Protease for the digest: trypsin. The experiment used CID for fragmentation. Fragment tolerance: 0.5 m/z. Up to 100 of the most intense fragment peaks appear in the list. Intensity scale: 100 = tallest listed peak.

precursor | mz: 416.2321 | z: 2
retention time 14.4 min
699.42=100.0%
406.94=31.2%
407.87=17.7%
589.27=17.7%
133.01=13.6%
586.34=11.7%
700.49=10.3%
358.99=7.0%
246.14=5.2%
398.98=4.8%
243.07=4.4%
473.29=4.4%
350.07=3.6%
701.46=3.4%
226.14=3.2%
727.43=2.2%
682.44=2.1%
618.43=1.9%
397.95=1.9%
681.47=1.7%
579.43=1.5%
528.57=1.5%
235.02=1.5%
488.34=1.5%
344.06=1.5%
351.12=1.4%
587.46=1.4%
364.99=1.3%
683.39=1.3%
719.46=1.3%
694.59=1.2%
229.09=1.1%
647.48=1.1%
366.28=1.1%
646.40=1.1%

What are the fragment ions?
- 699.42: b6
- 406.94: p-H2O++
- 589.27: y5
- 133.01: y1
- 586.34: b5
- 700.49: b6 isotope
- 246.14: y2
- 243.07: b2
- 473.29: b4
- 226.14: b2-NH3
- 682.44: b6-NH3
- 587.46: b5 isotope

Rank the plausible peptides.
NKTELIN (prob. 99%)

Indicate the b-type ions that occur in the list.
b2, b4, b5 and b6.

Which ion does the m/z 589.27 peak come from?
m/z 589.27 is identified as y5, representing the last 5 residues (TELIN), charge 1+.

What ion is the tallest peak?
The identity of the m/z 699.42 peak is b6: the first 6 residues (NKTELI), charge 1+.